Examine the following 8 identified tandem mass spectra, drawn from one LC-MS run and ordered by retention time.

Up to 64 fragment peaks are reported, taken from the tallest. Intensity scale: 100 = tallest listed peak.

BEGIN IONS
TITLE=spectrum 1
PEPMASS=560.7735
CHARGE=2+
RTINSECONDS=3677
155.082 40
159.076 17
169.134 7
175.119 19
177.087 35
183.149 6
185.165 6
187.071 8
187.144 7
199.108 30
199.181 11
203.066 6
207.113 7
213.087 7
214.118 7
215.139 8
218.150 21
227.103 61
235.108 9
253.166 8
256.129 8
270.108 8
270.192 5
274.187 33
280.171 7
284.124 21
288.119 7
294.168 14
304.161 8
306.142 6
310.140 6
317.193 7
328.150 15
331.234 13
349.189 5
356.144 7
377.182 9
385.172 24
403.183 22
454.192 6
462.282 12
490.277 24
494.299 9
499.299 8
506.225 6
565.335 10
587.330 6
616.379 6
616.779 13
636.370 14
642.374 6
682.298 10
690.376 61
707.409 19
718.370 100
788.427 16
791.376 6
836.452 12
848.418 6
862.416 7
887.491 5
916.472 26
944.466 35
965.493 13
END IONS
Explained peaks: 177.087 = y2 | 403.183 = y4 | 270.192 = b2 | 490.277 = b4 | 587.330 = b5 | 294.168 = b5++ | 718.370 = b6 | 944.466 = b8 | 159.076 = y2-H2O | 288.119 = y3-H2O | 385.172 = y4-H2O | 253.166 = b2-NH3 | 462.282 = a4 | 690.376 = a6 | 916.472 = a8 | 310.140 = int PET-H2O | 328.150 = int PET
Best candidate: LRGYPMPETG - 99%
Calculated monoisotopic mass: 1119.5383 Da | Precursor mass error: -5.2 ppm | Share of listed intensity explained: 43% | From protein: Hydrolase, NUDIX family (SPO2759, Q5LPU0) | Protein positions: 226-235

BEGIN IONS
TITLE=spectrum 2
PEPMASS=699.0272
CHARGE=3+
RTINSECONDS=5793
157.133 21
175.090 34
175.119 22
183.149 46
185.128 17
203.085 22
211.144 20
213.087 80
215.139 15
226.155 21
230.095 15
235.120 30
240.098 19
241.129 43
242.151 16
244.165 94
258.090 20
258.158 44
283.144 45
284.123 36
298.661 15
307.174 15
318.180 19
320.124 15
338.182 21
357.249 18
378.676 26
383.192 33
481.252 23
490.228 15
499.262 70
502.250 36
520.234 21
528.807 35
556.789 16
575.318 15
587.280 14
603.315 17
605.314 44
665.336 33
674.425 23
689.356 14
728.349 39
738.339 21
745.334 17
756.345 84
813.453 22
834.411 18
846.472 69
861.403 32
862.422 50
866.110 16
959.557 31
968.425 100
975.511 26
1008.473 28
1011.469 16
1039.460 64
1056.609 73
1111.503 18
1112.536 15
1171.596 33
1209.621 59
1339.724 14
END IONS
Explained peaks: 244.165 = y2 | 357.249 = y3 | 674.425 = y6 | 846.472 = y8 | 959.557 = y9 | 1056.609 = y10 | 528.807 = y10++ | 1339.724 = y13 | 258.158 = b2 | 499.262 = b5 | 298.661 = b6++ | 756.345 = b7 | 378.676 = b7++ | 968.425 = b9 | 1039.460 = b10 | 520.234 = b10++ | 226.155 = y2-H2O | 862.422 = y17-NH3++ | 241.129 = b2-NH3 | 338.182 = b3-NH3 | 481.252 = b5-H2O | 738.339 = b7-H2O | 861.403 = b17-NH3++ | 728.349 = a7 | 1011.469 = a10 | 183.149 = int PL-CO | 211.144 = int PL | 213.087 = int PD | 230.095 = int PC[+57.0215]-CO | 258.090 = int PC[+57.0215] | 284.123 = int PDA | 318.180 = int GFL | 320.124 = int DGF | 383.192 = int PLGD | 587.280 = int PLGDGF
Best candidate: TRPGSPC[+57.0215]PDAPLGDGFLLPK - 99%
Calculated monoisotopic mass: 2094.0568 Da | Precursor mass error: +1.4 ppm | Share of listed intensity explained: 66% | From protein: Monooxygenase family protein (SPO0682, Q5LVL8) | Protein positions: 434-453

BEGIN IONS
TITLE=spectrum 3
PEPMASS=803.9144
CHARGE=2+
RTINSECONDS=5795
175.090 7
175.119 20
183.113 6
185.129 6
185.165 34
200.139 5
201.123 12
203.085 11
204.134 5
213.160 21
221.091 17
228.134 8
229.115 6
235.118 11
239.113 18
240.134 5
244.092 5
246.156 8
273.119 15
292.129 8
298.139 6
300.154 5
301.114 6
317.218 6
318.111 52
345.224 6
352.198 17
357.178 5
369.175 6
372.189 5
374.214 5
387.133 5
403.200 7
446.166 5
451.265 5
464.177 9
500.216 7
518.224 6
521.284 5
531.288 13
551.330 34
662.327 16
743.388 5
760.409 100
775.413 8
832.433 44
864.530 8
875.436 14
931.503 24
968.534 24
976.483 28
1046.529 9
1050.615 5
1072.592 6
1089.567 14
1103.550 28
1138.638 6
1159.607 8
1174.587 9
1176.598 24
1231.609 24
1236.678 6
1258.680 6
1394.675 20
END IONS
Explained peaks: 175.119 = y1 | 246.156 = y2 | 345.224 = y3 | 531.288 = y5 | 662.327 = y6 | 931.503 = y9 | 1046.529 = y10 | 1103.550 = y11 | 1174.587 = y12 | 1231.609 = y13 | 1394.675 = y14 | 213.160 = b2 | 185.165 = a2 | 244.092 = int AGD | 292.129 = int YGA | 300.154 = int EVA | 301.114 = int GAGD | 357.178 = int GEVA
Best candidate: LVYGAGDVGLMGEVAR - 99%
Calculated monoisotopic mass: 1605.8185 Da | Precursor mass error: -2.6 ppm | Share of listed intensity explained: 30% | From protein: Cytokinin riboside 5'-monophosphate phosphoribohydrolase (SPO2337, Q5LQZ5) | Protein positions: 38-53
Likely co-fragmented peptide: MADLSLTDPAAFQAR, charge 2, m/z 803.90; its peaks: 203.085 = b2 | 318.111 = b3 | 374.214 = y3 | 518.224 = b5 | 521.284 = y4 | 760.409 = y7 | 875.436 = y8 | 976.483 = y9 | 1089.567 = y10 | 1176.598 = y11

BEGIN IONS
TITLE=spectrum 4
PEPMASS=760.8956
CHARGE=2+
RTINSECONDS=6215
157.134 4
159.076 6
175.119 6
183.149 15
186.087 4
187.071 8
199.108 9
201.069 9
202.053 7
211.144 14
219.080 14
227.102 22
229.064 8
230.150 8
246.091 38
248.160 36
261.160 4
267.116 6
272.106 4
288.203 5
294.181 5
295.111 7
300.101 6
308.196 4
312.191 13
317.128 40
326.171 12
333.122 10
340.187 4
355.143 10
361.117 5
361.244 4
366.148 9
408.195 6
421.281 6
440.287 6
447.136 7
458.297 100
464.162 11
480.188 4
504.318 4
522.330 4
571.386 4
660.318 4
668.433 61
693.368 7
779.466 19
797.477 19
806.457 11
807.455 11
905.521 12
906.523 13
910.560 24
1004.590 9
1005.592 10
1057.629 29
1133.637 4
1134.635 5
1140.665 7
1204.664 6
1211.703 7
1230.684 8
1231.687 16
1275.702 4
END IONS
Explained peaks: 248.160 = y2 | 361.244 = y3 | 458.297 = y4 | 571.386 = y5 | 668.433 = y6 | 797.477 = y7 | 910.560 = y8 | 1057.629 = y9 | 1204.664 = y10 | 1275.702 = y11 | 246.091 = b2 | 317.128 = b3 | 464.162 = b4 | 230.150 = y2-H2O | 440.287 = y4-H2O | 779.466 = y7-H2O | 1140.665 = y10-CH4SO | 1211.703 = y11-CH4SO | 229.064 = b2-NH3 | 300.101 = b3-NH3 | 447.136 = b4-NH3 | 660.318 = b6-CH4SO | 183.149 = int PL-CO | 186.087 = int NA | 199.108 = int EP-CO | 211.144 = int PL | 219.080 = int AM[+15.9949] | 227.102 = int EP | 261.160 = int FL | 267.116 = int M[+15.9949]F-CO | 294.181 = int PIT-H2O | 295.111 = int M[+15.9949]F | 308.196 = int PLP | 312.191 = int PIT | 333.122 = int NAM[+15.9949] | 340.187 = int LEP | 366.148 = int AM[+15.9949]F | 408.195 = int M[+15.9949]FL | 421.281 = int PLPI | 480.188 = int NAM[+15.9949]F | 522.330 = int PLPIT
Best candidate: MNAM[+15.9949]FLEPLPITK - 99%
Calculated monoisotopic mass: 1519.7779 Da | Precursor mass error: -0.8 ppm | Share of listed intensity explained: 76% | From protein: D-xylose-binding periplasmic protein (xylF, Q5LV41) | Protein positions: 301-313

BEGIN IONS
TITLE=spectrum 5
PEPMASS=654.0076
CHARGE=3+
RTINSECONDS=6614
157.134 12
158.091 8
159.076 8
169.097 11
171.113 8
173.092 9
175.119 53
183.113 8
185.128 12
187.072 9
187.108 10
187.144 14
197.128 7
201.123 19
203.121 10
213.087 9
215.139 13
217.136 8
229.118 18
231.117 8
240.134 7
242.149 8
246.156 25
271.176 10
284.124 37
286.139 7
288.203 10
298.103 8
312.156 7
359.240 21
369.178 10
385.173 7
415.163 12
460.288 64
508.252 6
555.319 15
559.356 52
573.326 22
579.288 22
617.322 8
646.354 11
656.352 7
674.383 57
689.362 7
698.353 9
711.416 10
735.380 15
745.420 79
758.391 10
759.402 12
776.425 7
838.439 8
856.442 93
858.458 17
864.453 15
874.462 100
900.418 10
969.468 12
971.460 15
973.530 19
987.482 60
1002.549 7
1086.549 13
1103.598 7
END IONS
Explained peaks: 175.119 = y1 | 288.203 = y2 | 359.240 = y3 | 460.288 = y4 | 559.356 = y5 | 674.383 = y6 | 745.420 = y7 | 874.462 = y8 | 973.530 = y9 | 573.326 = b5 | 856.442 = b8 | 987.482 = b9 | 1086.549 = b10 | 158.091 = y1-NH3 | 271.176 = y2-NH3 | 555.319 = b5-H2O | 969.468 = b9-H2O | 157.134 = int AL-CO | 159.076 = int AD-CO | 169.097 = int PA | 173.092 = int TA | 183.113 = int VT-H2O | 185.128 = int AL | 187.072 = int AD | 187.144 = int LT-CO | 197.128 = int LT-H2O | 201.123 = int VT | 203.121 = int MV-CO | 215.139 = int LT | 229.118 = int VE | 231.117 = int MV | 284.124 = int PAD | 286.139 = int ADV | 385.173 = int TPAD | 415.163 = int PADM
Best candidate: KLTETPADMVEADVTALR - 99%
Calculated monoisotopic mass: 1958.9983 Da | Precursor mass error: +1.4 ppm | Share of listed intensity explained: 75% | From protein: Alkylhydroperoxidase AhpD family core domain protein (SPO1255, Q5LU05) | Protein positions: 153-170

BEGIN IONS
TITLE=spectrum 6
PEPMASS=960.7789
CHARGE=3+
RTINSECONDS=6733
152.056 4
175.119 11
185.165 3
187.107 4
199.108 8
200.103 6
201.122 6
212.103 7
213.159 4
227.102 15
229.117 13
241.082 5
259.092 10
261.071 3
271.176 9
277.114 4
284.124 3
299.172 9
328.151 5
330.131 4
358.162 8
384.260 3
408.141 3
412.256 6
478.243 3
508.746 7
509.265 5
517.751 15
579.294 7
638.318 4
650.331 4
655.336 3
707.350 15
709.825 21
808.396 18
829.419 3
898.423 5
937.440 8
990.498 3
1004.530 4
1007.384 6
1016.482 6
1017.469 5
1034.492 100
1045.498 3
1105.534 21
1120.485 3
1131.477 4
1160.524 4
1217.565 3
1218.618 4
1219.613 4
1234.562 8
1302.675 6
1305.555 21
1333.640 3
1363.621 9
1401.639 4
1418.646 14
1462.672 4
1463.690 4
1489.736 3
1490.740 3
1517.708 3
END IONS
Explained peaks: 175.119 = y1 | 478.243 = y4 | 579.294 = y5 | 650.331 = y6 | 707.350 = y7 | 808.396 = y8 | 937.440 = y9 | 200.103 = b3 | 299.172 = b4 | 412.256 = b5 | 655.336 = b7 | 898.423 = b9 | 1045.498 = b10 | 1160.524 = b11 | 509.265 = b6-NH3 | 638.318 = b7-NH3 | 271.176 = a4 | 384.260 = a5 | 330.131 = int EEA | 358.162 = int DEI
Best candidate: AAGVLNEDQFDEIVEEAP[+15.9949]ETGATTMAR - 99%
Calculated monoisotopic mass: 2879.3131 Da | Precursor mass error: +0.6 ppm | Share of listed intensity explained: 26% | From protein: Ribosome maturation factor RimP (rimP, Q5LWL1) | Protein positions: 174-200

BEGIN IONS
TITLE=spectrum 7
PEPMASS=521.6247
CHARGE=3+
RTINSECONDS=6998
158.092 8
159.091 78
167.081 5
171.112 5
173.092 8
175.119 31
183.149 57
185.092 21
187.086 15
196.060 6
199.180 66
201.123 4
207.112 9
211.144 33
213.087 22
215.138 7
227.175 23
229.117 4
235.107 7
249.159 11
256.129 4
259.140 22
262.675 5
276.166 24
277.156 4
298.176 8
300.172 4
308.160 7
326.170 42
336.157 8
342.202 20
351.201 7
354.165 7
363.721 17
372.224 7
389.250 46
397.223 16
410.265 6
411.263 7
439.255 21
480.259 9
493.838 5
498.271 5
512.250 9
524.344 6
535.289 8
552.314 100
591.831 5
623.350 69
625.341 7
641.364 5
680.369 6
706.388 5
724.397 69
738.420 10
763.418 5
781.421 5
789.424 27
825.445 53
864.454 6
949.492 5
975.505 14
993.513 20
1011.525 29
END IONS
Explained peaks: 175.119 = y1 | 276.166 = y2 | 389.250 = y3 | 552.314 = y4 | 623.350 = y5 | 724.397 = y6 | 825.445 = y7 | 1011.525 = y8 | 227.175 = b2 | 342.202 = b3 | 439.255 = b4 | 738.420 = b6 | 158.092 = y1-NH3 | 259.140 = y2-NH3 | 372.224 = y3-NH3 | 535.289 = y4-NH3 | 706.388 = y6-H2O | 993.513 = y8-H2O | 199.180 = a2 | 411.263 = a4 | 173.092 = int TA | 183.149 = int PI-CO | 185.092 = int DP-CO | 201.123 = int LD-CO | 207.112 = int AY-CO | 211.144 = int PI | 213.087 = int DP | 215.138 = int IT | 229.117 = int LD | 235.107 = int AY | 249.159 = int YI-CO | 277.156 = int YI | 300.172 = int IW | 326.170 = int LDP | 336.157 = int TAY | 397.223 = int PIW | 498.271 = int PIWT | 512.250 = int DPIW | 159.091 = imm(W)
Best candidate: ILDPIWTTAYITR - 99%
Calculated monoisotopic mass: 1561.8504 Da | Precursor mass error: +1.2 ppm | Share of listed intensity explained: 83% | From protein: Oligopeptide ABC transporter, periplasmic oligopeptide-binding protein (SPO1210, Q5LU48) | Protein positions: 46-58

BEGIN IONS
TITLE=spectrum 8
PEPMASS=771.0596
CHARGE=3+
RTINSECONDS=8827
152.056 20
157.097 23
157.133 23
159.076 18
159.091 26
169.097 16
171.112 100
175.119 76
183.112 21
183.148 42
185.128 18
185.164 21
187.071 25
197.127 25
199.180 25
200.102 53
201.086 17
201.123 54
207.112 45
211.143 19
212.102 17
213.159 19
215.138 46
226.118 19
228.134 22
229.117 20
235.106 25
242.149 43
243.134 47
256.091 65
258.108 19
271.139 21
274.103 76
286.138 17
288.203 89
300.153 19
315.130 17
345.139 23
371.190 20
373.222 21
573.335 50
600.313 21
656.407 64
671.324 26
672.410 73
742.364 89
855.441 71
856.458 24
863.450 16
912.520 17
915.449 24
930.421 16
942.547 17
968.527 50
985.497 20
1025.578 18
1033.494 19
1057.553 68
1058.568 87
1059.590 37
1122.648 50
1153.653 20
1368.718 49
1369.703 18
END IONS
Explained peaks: 175.119 = y1 | 288.203 = y2 | 671.324 = y5 | 742.364 = y6 | 855.441 = y7 | 968.527 = y8 | 1368.718 = y12 | 863.450 = y15++ | 159.076 = b2 | 274.103 = b3 | 345.139 = b4 | 256.091 = b3-H2O | 300.153 = int DAL | 315.130 = int DAQ | 371.190 = int QLE
Best candidate: ASDAQLEEVTDALLLAMHDLR - 99%
Calculated monoisotopic mass: 2310.1526 Da | Precursor mass error: +1.9 ppm | Share of listed intensity explained: 31% | From protein: Uncharacterized protein (SPO1263, Q5LTZ7) | Protein positions: 99-119

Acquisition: Organisms in this study: Alteromonas macleodii and Ruegeria pomeroyi DSS-3. The sample: strain: DSS-3; material: cells; medium: glucose + acetate. The protein sample was treated with trypsin for digestion. Source instrument: Orbitrap Fusion.